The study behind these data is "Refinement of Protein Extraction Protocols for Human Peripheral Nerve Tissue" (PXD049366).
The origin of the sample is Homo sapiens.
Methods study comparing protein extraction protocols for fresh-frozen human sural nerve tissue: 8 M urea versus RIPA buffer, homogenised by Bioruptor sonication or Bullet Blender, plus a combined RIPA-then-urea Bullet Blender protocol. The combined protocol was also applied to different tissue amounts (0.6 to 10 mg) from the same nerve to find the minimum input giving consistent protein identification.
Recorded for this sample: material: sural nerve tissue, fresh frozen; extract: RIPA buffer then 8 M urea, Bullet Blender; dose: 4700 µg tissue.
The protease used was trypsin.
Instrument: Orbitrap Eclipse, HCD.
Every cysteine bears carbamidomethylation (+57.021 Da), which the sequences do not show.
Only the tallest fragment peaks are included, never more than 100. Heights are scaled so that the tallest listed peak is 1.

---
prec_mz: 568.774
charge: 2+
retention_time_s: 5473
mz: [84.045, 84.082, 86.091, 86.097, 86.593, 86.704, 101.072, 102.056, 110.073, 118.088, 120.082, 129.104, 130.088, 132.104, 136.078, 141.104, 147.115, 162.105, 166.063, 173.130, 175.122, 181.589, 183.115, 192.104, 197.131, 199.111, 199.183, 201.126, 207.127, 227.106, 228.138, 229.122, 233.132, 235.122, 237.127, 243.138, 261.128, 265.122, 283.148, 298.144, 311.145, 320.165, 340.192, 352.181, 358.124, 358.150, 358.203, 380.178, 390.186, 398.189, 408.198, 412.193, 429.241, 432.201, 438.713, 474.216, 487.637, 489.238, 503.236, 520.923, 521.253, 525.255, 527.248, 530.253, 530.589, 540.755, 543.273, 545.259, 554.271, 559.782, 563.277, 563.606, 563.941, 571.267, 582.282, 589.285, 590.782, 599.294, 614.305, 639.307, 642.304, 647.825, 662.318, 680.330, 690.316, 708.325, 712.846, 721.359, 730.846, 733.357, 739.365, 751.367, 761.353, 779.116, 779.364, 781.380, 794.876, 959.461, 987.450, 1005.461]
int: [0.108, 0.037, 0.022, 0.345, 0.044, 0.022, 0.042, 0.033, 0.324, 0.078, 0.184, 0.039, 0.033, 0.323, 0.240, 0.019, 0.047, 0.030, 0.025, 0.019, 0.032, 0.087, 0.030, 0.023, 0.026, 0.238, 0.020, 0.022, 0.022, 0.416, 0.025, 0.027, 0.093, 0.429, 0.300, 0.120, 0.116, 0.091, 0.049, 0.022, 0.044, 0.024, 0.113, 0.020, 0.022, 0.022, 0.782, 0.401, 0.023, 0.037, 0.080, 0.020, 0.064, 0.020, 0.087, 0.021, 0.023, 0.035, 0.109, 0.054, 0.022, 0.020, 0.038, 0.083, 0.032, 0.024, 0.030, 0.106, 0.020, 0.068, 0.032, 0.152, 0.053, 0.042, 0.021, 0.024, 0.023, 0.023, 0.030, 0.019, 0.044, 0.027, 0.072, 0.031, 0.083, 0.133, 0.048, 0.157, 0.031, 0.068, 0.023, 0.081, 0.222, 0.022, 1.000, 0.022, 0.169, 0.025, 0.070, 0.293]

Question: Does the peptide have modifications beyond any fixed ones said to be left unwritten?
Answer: None to report.

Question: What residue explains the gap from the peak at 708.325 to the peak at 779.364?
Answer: The gap amounts to 71.039; the matching residue is alanine (A) at residue mass 71.037.

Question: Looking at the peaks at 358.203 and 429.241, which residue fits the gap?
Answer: Peak-to-peak difference 71.038; matches alanine (A), residue mass 71.037.

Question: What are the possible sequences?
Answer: HPYFYAPEL, secure

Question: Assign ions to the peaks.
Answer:
y1 +L: 132.104
y3 +PE: 358.203
y4 +A: 429.241
b2 +HP: 235.122
b3 +Y: 398.189
b4 +F: 545.259
b5 +Y: 708.325
b6 +A: 779.364
b6^2+: 390.186
b7^2+ +P: 438.713
b8 +E: 1005.461
b8^2+: 503.236
y2-H2O: 243.138
y3-H2O: 340.192
b3-H2O: 380.178
b4-H2O: 527.248
b5-H2O: 690.316
b6-H2O: 761.353
b8-H2O: 987.450
a2: 207.127
a5: 680.330
a6: 751.367
precursor-H2O^2+: 559.782
int(PE-CO): 199.111
int(PE): 227.106
int(PY-CO): 233.132
int(PY): 261.128
int(YF-CO): 283.148
int(APE): 298.144
int(YF): 311.145
int(PYF): 408.198
int(PYFY): 571.267
int(PYFYA): 642.304
imm. E-H2O: 84.045
imm. L/I: 86.097
imm. E: 102.056
imm. H: 110.073
imm. F: 120.082
imm. Y: 136.078